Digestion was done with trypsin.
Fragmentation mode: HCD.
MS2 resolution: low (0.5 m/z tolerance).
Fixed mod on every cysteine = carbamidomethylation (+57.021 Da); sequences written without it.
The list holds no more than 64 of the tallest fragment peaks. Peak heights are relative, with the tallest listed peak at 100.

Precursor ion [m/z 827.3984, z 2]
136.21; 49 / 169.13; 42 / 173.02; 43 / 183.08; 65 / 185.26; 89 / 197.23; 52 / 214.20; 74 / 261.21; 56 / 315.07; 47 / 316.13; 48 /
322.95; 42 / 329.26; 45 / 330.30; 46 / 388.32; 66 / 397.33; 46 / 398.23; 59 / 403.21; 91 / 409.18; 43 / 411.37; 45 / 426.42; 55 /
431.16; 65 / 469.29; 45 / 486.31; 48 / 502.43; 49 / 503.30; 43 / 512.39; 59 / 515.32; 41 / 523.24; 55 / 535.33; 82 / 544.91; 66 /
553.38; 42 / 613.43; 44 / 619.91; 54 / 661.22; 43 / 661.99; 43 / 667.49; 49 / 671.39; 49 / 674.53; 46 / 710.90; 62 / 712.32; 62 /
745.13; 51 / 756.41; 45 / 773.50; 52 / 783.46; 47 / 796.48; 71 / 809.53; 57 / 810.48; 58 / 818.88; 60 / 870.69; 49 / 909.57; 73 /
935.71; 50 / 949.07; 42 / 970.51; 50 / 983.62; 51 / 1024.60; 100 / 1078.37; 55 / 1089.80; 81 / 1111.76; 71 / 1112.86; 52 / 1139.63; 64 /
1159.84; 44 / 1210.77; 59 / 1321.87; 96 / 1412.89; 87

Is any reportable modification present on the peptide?
No, nothing to report.

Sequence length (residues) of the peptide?
Length: 14 residues.

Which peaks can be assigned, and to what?
y_3 +VNR	388.32
y_4 +F	535.33
y_6 +FN	796.48
y_7 +I	909.57
y_8 +D	1024.60
y_9 +D	1139.63
y_10 +A	1210.77
y_12 +SD	1412.89
b_3 +QLS	329.26
b_5 +DA	515.32
a_2	214.20

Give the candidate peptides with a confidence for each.
- QLSDADDIFNFVNR, almost certain, 99%